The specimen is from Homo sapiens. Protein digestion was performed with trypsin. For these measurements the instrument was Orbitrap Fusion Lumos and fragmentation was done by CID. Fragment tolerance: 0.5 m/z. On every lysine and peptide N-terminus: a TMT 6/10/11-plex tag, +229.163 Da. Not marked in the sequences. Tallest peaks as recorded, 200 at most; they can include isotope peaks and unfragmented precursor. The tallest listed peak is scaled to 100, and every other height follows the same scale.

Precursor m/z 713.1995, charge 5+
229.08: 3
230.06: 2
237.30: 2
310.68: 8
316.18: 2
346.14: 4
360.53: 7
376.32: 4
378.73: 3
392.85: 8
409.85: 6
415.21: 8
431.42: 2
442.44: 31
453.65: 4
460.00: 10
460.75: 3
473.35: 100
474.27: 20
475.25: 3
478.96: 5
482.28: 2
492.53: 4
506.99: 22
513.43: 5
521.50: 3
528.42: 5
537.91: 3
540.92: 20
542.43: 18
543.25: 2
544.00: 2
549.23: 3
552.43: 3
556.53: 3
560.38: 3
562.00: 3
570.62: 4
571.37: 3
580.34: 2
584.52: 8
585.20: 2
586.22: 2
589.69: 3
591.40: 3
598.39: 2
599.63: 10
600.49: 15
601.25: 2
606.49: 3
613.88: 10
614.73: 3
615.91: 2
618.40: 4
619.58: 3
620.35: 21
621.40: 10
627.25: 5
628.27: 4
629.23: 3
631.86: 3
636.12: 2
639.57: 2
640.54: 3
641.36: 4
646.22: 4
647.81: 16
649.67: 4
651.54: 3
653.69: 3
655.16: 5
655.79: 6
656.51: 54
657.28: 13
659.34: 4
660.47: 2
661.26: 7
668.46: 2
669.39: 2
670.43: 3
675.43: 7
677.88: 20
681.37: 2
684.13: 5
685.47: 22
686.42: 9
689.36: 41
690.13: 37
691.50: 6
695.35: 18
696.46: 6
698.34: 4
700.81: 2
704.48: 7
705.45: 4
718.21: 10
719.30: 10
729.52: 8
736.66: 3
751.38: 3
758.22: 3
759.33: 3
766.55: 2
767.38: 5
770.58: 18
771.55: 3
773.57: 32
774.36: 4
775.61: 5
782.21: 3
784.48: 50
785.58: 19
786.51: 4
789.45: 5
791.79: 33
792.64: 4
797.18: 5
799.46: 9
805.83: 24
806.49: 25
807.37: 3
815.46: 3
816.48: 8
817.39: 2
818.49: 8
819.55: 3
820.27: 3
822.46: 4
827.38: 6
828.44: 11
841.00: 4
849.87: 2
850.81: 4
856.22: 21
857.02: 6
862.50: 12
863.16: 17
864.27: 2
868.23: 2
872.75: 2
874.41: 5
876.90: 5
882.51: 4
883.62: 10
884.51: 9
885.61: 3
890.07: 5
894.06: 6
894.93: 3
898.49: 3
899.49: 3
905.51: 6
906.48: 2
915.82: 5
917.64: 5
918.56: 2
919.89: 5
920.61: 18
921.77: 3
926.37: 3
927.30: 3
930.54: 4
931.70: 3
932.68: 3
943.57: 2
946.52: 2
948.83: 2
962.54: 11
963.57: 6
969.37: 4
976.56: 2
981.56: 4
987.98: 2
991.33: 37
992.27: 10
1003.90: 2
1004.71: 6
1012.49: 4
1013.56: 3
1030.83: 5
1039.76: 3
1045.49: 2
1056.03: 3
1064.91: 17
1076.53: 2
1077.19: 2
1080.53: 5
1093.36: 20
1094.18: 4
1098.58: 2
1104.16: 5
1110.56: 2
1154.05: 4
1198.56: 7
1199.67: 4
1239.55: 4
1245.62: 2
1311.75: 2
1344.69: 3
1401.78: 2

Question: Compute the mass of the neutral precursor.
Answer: In daltons, 3560.961, from (m/z − 1.00728) × 5.

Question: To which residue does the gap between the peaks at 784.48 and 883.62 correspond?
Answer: Observed 99.14, residue mass 99.07, matched to valine (V).

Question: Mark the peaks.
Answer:
- 376.32: y_1
- 473.35: y_2
- 620.35: y_3
- 310.68: y_3^2
- 818.49: y_5
- 540.92: y_7^2
- 584.52: y_8^2
- 689.36: y_10^2
- 718.21: y_11^2
- 791.79: y_12^2
- 856.22: y_13^2
- 513.43: b_3
- 685.47: b_5
- 784.48: b_6
- 883.62: b_7
- 442.44: b_7^2
- 506.99: b_8^2
- 542.43: b_9^2
- 1311.75: b_11
- 656.51: b_11^2
- 770.58: b_13^2
- 805.83: b_14^2
- 862.50: b_15^2
- 991.33: b_17^2
- 1064.91: b_18^2
- 1093.36: b_19^2
- 474.27: y_2 isotope
- 621.40: y_3 isotope
- 686.42: b_5 isotope
- 785.58: b_6 isotope
- 819.55: y_5 isotope

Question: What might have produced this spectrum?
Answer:
1. GLIDGVVEADLVEALQEFGPISYVVVM(ox)PK, probability 0.99

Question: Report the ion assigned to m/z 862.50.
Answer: It is b_15^2 at m/z 862.50: the first 15 residues (GLIDGVVEADLVEAL), charge 2+.

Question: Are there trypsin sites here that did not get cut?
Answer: Zero.